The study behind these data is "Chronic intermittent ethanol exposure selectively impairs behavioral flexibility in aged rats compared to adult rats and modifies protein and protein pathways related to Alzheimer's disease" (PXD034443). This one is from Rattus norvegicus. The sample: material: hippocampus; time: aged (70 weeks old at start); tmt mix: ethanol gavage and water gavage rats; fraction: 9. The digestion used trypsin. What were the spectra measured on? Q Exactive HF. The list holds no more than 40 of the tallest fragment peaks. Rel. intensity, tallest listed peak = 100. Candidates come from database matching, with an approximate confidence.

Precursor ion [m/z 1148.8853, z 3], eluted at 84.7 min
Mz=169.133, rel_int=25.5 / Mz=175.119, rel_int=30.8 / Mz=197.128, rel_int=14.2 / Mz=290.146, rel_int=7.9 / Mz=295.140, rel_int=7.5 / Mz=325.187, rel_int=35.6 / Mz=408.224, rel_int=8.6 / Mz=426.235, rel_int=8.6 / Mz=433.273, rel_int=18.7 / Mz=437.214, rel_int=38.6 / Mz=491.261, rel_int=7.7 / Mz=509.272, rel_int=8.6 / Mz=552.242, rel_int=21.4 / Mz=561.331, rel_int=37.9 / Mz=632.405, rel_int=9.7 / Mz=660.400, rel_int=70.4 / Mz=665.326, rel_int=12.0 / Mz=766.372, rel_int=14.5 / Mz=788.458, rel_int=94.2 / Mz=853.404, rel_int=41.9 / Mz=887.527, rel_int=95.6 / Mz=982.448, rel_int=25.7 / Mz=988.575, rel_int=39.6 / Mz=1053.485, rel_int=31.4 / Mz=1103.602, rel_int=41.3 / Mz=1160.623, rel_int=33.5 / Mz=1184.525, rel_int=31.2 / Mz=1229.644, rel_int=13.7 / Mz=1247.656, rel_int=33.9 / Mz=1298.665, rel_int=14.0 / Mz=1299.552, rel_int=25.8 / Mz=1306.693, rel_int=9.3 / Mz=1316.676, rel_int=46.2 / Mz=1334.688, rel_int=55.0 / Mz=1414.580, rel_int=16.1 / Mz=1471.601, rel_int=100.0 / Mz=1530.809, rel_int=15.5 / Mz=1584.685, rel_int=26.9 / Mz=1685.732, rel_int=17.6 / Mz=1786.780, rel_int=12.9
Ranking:
1. [TMTpro]-QQVQVTDGSSPVQTTIGDDMAESTLDFDR	99%
Mods: a TMTpro tag on the N-terminus | Chemical formula: C137[13C]7H231N37[15N]2O56S | Calculated monoisotopic mass: 3443.6323 Da | Mass error: +0.5 ppm | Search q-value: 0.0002 | From protein: Protein piccolo (Pclo, Q9JKS6) | Organism: Rattus norvegicus | Precursor neutral mass: 3443.634 Da
Assignments:
y1 175.119
y2 290.146
y3 437.214
y4 552.242
y5 665.326
y6 766.372
y7 853.404
y8 982.448
y9 1053.485
y10 1184.525
y11 1299.552
y12 1414.580
y13 1471.601
y14 1584.685
y15 1685.732
y16 1786.780
b1 433.273
b2 561.331
b3 660.400
b4 788.458
b5 887.527
b6 988.575
b7 1103.602
b8 1160.623
b9 1247.656
b10 1334.688
b12 1530.809
b9-H2O 1229.644
b10-H2O 1316.676
a3 632.405
a10 1306.693
int PV-CO 169.133
int PV 197.128
int PVQ 325.187
int PVQT 426.235